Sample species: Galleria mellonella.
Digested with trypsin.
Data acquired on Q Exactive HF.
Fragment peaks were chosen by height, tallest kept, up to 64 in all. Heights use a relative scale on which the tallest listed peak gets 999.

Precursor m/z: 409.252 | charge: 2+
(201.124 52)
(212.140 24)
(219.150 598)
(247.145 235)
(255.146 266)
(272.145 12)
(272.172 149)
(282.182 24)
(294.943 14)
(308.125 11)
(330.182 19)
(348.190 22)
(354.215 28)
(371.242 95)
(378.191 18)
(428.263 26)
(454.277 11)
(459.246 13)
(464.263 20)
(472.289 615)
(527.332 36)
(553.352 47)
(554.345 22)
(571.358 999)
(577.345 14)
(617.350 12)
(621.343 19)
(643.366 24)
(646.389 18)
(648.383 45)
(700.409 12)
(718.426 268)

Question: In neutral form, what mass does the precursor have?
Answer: Applying (m/z − 1.00728) × 2 yields 816.489 Da.

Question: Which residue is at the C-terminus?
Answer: Arginine [R].

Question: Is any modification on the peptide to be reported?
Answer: None to report.

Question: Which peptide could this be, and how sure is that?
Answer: VFVTVPR
ID confidence: 0.99

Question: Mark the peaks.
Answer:
internal-VT	201.124
a2	219.150
b2	247.145
y2-NH3	255.146
y2	272.172
internal-FVT-H2O	330.182
internal-FVT	348.190
y3-NH3	354.215
y3	371.242
y4-H2O	454.277
y4	472.289
y5-H2O	553.352
y5	571.358
y6-H2O	700.409
y6	718.426

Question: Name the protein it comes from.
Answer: L-dopachrome tautomerase yellow-f2-like (LOC113514800, A0ABM3M9L1), residues 90 to 96.

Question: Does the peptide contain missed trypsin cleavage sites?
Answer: No missed sites.

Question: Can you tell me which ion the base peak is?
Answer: Peak m/z 571.358 -> y5: the last 5 residues (VTVPR), charge 1+.

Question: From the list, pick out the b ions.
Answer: b2.